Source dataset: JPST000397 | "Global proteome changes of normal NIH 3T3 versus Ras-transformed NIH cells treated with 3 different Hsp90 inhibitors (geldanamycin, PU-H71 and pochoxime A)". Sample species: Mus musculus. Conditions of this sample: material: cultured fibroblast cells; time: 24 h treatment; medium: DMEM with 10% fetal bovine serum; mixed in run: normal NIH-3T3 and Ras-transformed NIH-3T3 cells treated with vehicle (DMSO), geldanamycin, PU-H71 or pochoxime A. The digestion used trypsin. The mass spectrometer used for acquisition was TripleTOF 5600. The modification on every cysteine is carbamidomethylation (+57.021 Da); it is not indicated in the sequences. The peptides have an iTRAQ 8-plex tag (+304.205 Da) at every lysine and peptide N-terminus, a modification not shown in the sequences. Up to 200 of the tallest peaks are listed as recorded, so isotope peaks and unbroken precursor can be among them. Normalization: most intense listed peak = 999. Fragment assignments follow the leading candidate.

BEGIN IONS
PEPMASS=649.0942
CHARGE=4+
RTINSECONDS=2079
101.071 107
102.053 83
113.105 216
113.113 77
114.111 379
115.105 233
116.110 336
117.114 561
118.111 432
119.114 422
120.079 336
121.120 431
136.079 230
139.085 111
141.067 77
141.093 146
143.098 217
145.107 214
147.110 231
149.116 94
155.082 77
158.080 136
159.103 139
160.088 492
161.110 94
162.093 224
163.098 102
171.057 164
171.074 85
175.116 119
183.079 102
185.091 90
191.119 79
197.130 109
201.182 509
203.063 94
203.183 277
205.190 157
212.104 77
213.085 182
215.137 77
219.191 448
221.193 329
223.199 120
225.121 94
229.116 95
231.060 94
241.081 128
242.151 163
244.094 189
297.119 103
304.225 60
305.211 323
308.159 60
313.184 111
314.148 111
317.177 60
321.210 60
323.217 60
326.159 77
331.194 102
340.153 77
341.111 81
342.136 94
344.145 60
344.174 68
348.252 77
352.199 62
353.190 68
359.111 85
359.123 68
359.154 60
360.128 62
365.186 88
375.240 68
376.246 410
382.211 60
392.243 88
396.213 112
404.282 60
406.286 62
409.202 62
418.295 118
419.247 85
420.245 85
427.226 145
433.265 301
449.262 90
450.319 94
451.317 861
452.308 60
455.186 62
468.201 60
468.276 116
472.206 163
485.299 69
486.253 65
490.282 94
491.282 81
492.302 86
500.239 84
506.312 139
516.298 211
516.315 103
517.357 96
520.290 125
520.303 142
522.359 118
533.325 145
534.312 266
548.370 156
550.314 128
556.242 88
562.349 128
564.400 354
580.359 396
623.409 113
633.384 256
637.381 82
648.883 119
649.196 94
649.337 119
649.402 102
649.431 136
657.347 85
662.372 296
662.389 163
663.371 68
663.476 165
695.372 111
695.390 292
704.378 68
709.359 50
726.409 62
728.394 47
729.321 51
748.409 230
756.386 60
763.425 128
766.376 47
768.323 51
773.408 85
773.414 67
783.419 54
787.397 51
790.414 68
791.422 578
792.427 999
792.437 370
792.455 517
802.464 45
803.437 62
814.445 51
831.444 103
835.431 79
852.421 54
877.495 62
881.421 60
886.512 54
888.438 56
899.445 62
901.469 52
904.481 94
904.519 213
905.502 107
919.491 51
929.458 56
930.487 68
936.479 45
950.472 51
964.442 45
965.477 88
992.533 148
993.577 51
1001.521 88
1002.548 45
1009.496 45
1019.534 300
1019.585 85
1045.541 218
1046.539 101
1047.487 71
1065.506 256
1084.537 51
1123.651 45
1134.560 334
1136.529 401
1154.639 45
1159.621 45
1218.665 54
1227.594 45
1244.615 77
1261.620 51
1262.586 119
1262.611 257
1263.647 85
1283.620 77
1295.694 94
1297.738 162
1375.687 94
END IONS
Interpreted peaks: 101.071 immonium Q | 113.105 reporter ion | 113.113 reporter ion | 114.111 reporter ion | 115.105 reporter ion | 116.110 reporter ion | 117.114 reporter ion | 118.111 reporter ion | 119.114 reporter ion | 121.120 reporter ion | 305.211 tag ion | 313.184 internal-IQA | 344.145 internal-LDD | 348.252 a1 | 359.154 internal-TQE | 376.246 b1 | 427.226 internal-IQAN | 433.265 b2 | 451.317 y1 | 506.312 a3 | 516.315 b3-H2O | 534.312 b3 | 562.349 y2-H2O | 580.359 y2 | 662.372 b4 | 663.371 b4 M+1 | 695.390 y3 | 763.425 a5 | 773.408 b5-H2O | 791.422 b5 | 792.437 y4 | 904.519 b6 | 1001.521 b7-H2O | 1002.548 y6-NH3 | 1019.534 b7 | 1134.560 b8 | 1218.665 y8 | 1244.615 b9-H2O | 1262.611 b9 | 1375.687 b10
Interpretation: AGTQELDDQIQANLPDEK - 0.99
Precursor error: -0.6 ppm
Backbone bonds with an ion: 14 of 17
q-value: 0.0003
Protein: Calpain-1 catalytic subunit (Capn1, O35350)
Position in protein: 518-535
Residues the ladder does not order: Q11-L14